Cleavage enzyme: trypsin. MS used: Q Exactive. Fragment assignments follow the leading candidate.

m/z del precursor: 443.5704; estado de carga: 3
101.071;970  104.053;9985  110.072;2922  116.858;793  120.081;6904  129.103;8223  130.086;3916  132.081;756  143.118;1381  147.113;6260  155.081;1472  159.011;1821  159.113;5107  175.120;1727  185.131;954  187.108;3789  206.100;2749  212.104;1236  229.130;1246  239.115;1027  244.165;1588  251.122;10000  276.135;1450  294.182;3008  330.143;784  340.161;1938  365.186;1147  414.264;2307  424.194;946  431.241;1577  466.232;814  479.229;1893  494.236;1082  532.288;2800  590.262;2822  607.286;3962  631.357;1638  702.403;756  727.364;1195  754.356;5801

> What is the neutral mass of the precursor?
M = (m/z − 1.00728) × 3 = 1327.689 Da.

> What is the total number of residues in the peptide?
Residues: 13.

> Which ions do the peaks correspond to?
y1	147.113
y2	294.182
y3	431.241
y4	532.288
y5	631.357
b2	187.108
y1-H2O	129.103
y1-NH3	130.086
a2	159.113
internal PGG	212.104
internal PGGQ	340.161
Q immonium	101.071
H immonium	110.072
F immonium	120.081

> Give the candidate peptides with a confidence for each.
VSPGGQTAVTHFK 0.99

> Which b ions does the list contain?
b2.

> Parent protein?
Uncharacterized RNA pseudouridine synthase YhcT (yhcT, P54604), residues 201 to 213.

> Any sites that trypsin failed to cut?
Missed sites: 0.